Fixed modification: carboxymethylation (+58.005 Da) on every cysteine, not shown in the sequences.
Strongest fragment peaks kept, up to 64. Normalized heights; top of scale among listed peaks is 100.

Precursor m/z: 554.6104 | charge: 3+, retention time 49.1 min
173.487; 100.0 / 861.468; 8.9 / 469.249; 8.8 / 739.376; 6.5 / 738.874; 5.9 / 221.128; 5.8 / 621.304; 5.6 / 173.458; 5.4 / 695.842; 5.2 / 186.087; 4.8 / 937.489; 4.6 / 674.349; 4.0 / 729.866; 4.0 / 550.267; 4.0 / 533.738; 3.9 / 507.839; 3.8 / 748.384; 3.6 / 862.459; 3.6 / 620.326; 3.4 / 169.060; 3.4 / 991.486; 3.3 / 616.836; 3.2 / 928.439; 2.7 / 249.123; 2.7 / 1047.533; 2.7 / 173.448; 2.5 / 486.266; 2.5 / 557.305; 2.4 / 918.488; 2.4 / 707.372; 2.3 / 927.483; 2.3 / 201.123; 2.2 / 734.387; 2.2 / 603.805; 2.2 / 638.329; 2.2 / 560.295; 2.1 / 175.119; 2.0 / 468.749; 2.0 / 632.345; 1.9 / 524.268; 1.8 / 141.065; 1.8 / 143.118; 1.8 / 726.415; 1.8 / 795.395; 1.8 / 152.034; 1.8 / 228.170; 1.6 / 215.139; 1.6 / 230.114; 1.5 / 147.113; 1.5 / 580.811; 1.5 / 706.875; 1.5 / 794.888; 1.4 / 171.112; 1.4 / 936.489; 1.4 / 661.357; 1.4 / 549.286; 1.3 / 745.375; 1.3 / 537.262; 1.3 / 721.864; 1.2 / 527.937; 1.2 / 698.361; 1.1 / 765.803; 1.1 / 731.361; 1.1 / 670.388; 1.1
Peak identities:
| m/z | ion |
|---|---|
| 175.119 | y1+ +R |
| 550.267 | y4+ +M(+15.99)VE |
| 621.304 | y5+ +A |
| 734.387 | y6+ +L |
| 991.486 | y8+ +EQ |
| 560.295 | y9++ +K |
| 616.836 | y10++ +L |
| 674.349 | y11++ +D |
| 738.874 | y12++ +E |
| 186.087 | b2+ +GQ |
| 928.439 | b8+ |
| 486.266 | y4-CH4SO+ |
| 557.305 | y5-CH4SO+ |
| 670.388 | y6-CH4SO+ |
| 927.483 | y8-CH4SO+ |
| 706.875 | y12-CH4SO++ |
| 729.866 | y12-H2O++ |
| 169.060 | b2-NH3+ |
| 707.372 | y12-CH4SO++ 13C |
| 739.376 | y12++ 13C |
Peptide: GQEDLKEQLAM(+15.99)VER 99%
Precursor mass error: +0.2 ppm
Explained intensity: 24%
Cleavages seen: 9 of 13
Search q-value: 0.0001
Residues whose order the peaks leave open: G1-Q2, E7-Q8, M11-E13

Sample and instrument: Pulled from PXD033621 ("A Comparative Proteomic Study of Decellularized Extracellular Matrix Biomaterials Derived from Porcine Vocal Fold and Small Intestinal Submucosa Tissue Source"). Species sampled: Sus scrofa. Recorded for this sample: material: vocal fold; treatment: decellularized. Enzymatic digestion was performed using trypsin. Measured on Orbitrap Fusion.